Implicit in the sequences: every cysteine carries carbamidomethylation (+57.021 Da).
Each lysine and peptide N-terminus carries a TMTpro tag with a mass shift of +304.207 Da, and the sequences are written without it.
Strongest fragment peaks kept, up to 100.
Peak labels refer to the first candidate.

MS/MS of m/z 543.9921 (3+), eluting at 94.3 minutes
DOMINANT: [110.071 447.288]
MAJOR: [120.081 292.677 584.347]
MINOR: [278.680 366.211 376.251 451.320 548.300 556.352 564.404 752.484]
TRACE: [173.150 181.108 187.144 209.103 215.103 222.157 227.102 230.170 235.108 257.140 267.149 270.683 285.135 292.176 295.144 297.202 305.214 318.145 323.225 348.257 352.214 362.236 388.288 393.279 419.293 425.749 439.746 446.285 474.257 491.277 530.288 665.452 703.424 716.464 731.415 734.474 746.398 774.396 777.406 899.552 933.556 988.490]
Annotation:
m/z 451.32: y1 +K
m/z 564.40: y2 +L
m/z 665.45: y3 +T
m/z 752.48: y4 +S
m/z 899.55: y5 +F
m/z 376.25: b1 +A
m/z 447.29: b2 +A
m/z 584.35: b3 +H
m/z 292.68: b3++
m/z 731.42: b4 +F
m/z 366.21: b4++
m/z 439.75: b5++ +F
m/z 734.47: y4-H2O
m/z 474.26: b6-H2O++
m/z 348.26: a1
m/z 419.29: a2
m/z 556.35: a3
m/z 703.42: a4
m/z 181.11: internal AH-CO
m/z 209.10: internal AH
m/z 235.11: internal FS
m/z 257.14: internal HF-CO
m/z 267.15: internal FF-CO
m/z 285.14: internal HF
m/z 295.14: internal FF
m/z 110.07: Imm-H
m/z 120.08: Imm-F
m/z 305.21: whole tag
Putative peptide: AAHFFSTLK (confidence 0.99)
Chemical formula: C65[13C]14H122N14[15N]4O18 | Precursor error: +0.6 ppm | Cleavages seen: 8 of 8

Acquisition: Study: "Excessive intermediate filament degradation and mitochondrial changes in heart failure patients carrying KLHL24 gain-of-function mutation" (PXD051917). Origin (species): Homo sapiens. enzyme=trypsin. Tandem mass spectra were obtained on Orbitrap Exploris 480 by means of HCD fragmentation.